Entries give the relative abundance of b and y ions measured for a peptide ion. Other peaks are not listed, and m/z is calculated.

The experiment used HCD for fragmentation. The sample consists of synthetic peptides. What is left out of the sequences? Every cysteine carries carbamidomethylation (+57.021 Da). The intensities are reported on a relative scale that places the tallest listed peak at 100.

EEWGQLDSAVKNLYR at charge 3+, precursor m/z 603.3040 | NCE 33
(175.119;13) = y1
(259.092;18) = b2
(338.182;8) = y2
(347.206;6) = y5++
(396.740;5) = y6++
(432.259;5) = y7++
(451.266;8) = y3
(475.775;34) = y8++
(502.193;1) = b4
(533.288;32) = y9++
(565.309;31) = y4
(589.830;58) = y10++
(653.859;14) = y11++
(682.370;100) = y12++
(693.404;36) = y5
(775.410;29) = y13++
(792.473;19) = y6
(839.931;1) = y14++
(863.510;12) = y7
(950.542;21) = y8
(1065.569;27) = y9
(1178.653;14) = y10
(1363.733;2) = y12

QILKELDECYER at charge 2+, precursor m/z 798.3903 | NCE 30
(175.119;13) = y1
(242.150;35) = b2
(304.162;3) = y2
(355.234;14) = b3
(483.329;2) = b4
(612.372;7) = b5
(621.277;31) = y9++
(627.255;13) = y4
(677.819;37) = y10++
(734.361;8) = y11++
(756.298;41) = y5
(871.325;40) = y6
(984.409;61) = y7
(1113.452;100) = y8
(1241.547;57) = y9
(1354.631;54) = y10

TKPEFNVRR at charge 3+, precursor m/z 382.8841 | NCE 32
(175.119;13) = y1
(230.150;3) = b2
(346.204;16) = y5++
(410.725;7) = y6++
(459.251;100) = y7++
(544.331;1) = y4
(691.400;4) = y5
(820.442;2) = y6

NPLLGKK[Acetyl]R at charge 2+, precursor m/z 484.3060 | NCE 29
(175.119;8) = y1
(212.103;20) = b2
(265.674;2) = y4++
(322.216;6) = y5++
(325.187;45) = b3
(345.224;10) = y2
(378.758;18) = y6++
(427.285;100) = y7++
(438.271;11) = b4
(473.319;8) = y3
(495.293;2) = b5
(530.341;97) = y4
(643.425;88) = y5
(756.509;27) = y6
(793.493;1) = b7
(853.562;4) = y7

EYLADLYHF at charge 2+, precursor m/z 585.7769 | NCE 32
(166.086;6) = y1
(293.113;38) = b2
(303.145;100) = y2
(406.197;4) = b3
(466.208;27) = y3
(579.293;19) = y4
(694.320;51) = y5
(765.357;84) = y6
(878.441;37) = y7
(1041.504;2) = y8

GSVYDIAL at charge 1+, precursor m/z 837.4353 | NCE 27
(203.139;12) = y2
(244.129;14) = b3
(407.193;9) = b4
(431.250;7) = y4
(522.219;54) = b5
(594.313;8) = y5
(635.304;100) = b6
(706.341;58) = b7

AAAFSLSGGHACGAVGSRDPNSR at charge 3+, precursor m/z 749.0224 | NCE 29
(143.081;14) = b2
(175.119;3) = y1
(214.119;25) = b3
(361.187;4) = b4
(448.219;5) = b5
(473.247;41) = y4
(558.281;3) = y11++
(638.297;8) = y12++
(648.335;4) = b7
(673.815;14) = y13++
(705.357;4) = b8
(742.345;13) = y14++
(770.855;15) = y15++
(799.366;42) = y16++
(842.882;100) = y17++
(886.910;9) = b19++
(899.437;38) = b10
(942.940;73) = y19++
(1016.474;17) = y20++
(1051.993;11) = y21++

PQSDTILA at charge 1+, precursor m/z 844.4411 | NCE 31
(226.119;100) = b2
(313.151;41) = b3
(428.178;85) = b4
(529.225;59) = b5
(642.309;43) = b6
(755.393;13) = b7

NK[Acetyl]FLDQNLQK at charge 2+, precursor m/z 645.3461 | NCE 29
(147.113;12) = y1
(275.171;11) = y2
(285.156;87) = b2
(388.255;4) = y3
(432.224;25) = b3
(502.298;8) = y4
(545.308;2) = b4
(588.325;9) = y9++
(630.357;14) = y5
(660.335;2) = b5
(745.384;29) = y6
(858.468;52) = y7
(1005.536;100) = y8
(1015.521;12) = b8

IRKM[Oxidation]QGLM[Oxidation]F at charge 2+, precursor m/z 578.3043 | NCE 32
(166.086;19) = y1
(270.192;19) = b2
(313.122;100) = y2
(365.705;4) = b6++
(398.287;15) = b3
(422.247;37) = b7++
(426.206;7) = y3
(483.227;4) = y4
(495.765;52) = b8++
(521.762;4) = y8++
(545.323;22) = b4
(611.286;4) = y5
(673.381;22) = b5
(730.403;26) = b6
(843.487;100) = b7
(886.416;7) = y7
(990.522;7) = b8

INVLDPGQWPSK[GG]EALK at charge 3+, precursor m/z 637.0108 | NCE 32
(147.113;9) = y1
(228.134;59) = b2
(260.197;4) = y2
(327.203;21) = b3
(331.234;4) = y3
(440.287;2) = b4
(443.753;19) = y7++
(460.277;5) = y4
(536.793;4) = y8++
(555.314;9) = b5
(600.822;2) = y9++
(629.333;3) = y10++
(677.859;75) = y11++
(702.414;5) = y5
(709.388;3) = b7
(735.373;12) = y12++
(789.446;11) = y6
(791.915;4) = y13++
(837.446;11) = b8
(841.449;2) = y14++
(886.499;100) = y7
(898.471;2) = y15++
(1072.579;27) = y8
(1200.637;1) = y9
(1257.659;5) = y10
(1354.711;10) = y11
(1469.738;2) = y12

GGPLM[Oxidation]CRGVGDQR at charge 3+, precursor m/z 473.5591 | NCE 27
(115.050;10) = b2
(212.103;16) = b3
(303.178;84) = y2
(325.187;3) = b4
(394.212;6) = y7++
(472.726;3) = b9++
(474.227;55) = y8++
(475.226;19) = y4
(547.745;100) = y9++
(558.750;6) = b11++
(604.287;81) = y10++
(631.316;6) = y6
(652.814;55) = y11++

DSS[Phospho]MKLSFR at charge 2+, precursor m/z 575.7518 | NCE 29
(175.119;10) = y1
(203.066;7) = b2
(322.187;5) = y2
(325.703;6) = y5++
(370.065;5) = b3
(391.223;28) = y6++
(409.219;39) = y3
(474.722;10) = y7++
(522.303;83) = y4
(629.200;1) = b5
(650.398;36) = y5
(742.284;2) = b6
(781.439;100) = y6
(948.437;1) = y7